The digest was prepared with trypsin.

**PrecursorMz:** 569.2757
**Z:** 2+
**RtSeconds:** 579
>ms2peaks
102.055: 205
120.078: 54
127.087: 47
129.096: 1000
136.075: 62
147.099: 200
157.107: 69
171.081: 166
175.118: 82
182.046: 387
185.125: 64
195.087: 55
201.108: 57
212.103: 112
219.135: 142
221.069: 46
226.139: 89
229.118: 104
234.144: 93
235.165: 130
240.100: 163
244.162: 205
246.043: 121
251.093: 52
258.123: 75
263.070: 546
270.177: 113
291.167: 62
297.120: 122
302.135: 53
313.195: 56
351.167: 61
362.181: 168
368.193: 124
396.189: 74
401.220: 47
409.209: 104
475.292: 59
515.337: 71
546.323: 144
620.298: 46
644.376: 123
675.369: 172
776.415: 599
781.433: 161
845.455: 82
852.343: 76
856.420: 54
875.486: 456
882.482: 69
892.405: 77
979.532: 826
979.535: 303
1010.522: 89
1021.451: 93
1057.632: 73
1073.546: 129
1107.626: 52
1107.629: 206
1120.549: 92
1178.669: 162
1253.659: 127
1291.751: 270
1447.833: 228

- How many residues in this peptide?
  It contains 10 residues.

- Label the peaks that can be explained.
  234.144 = y2 +SK, 475.292 = y4 +IQ, 546.323 = y5 +A, 675.369 = y6 +E, 776.415 = y7 +T, 875.486 = y8 +V, 263.070 = b2 +DM(+15.99), 302.135 = int TEA, 102.055 = imm. E

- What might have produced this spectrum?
  DM(+15.99)VTEAIQSK, very strong

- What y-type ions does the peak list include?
  y2, y4, y5, y6, y7 and y8.

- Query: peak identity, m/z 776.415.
  m/z 776.415 is identified as y7, representing the last 7 residues (TEAIQSK), charge 1+.